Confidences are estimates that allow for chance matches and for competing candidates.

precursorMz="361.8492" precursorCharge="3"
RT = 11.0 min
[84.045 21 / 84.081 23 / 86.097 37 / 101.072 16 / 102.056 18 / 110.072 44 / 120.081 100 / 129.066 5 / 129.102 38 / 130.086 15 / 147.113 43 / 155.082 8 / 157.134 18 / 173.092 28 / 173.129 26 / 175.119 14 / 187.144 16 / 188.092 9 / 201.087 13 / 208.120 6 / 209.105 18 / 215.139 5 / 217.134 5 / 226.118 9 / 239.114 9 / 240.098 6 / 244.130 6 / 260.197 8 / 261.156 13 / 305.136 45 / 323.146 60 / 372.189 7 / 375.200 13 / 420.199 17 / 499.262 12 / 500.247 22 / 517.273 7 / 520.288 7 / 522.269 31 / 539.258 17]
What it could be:
#1 HANPFQQNK (0.99)
Error: +0.0 ppm; Intensity explained: 62%; Bonds covered: 6 of 8; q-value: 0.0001; Precursor neutral mass: 1082.526 Da
Interpreted peaks: [(84.045, "Imm-Q-NH3"), (84.081, "Imm-K-NH3"), (101.072, "Imm-Q"), (110.072, "Imm-H"), (120.081, "Imm-F"), (129.102, "y1-H2O"), (130.086, "y1-NH3"), (147.113, "y1"), (209.105, "b2"), (244.130, "y2-NH3"), (261.156, "y2"), (305.136, "b3-H2O"), (323.146, "b3"), (372.189, "y3-NH3"), (420.199, "b4"), (499.262, "y4-H2O"), (500.247, "y4-NH3"), (517.273, "y4")]

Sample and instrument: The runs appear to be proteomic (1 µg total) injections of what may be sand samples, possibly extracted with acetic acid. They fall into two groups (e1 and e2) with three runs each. Peptides were produced with trypsin as the protease. These are HCD spectra.